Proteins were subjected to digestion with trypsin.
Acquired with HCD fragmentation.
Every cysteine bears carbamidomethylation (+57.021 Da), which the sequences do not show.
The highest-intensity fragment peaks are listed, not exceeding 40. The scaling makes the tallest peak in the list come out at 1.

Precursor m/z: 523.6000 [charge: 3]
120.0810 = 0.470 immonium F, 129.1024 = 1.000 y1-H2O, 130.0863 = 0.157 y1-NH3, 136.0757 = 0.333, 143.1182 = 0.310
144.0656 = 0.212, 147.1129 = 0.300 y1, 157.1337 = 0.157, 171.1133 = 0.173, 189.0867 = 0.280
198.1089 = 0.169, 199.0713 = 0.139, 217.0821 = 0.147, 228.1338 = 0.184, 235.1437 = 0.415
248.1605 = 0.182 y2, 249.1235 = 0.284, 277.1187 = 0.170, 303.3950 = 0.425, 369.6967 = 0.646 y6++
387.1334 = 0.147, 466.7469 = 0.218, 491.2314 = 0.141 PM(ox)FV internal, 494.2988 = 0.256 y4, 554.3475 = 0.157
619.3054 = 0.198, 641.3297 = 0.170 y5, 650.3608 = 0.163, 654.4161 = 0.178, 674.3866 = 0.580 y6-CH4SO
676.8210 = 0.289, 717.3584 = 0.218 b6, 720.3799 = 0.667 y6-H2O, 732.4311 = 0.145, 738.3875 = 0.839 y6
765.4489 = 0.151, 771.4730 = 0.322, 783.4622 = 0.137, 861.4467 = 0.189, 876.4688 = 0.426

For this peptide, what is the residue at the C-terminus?
It is lysine (K).

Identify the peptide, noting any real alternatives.
1) LKEQM(ox)ANPM(ox)FVTK (prob. 99%)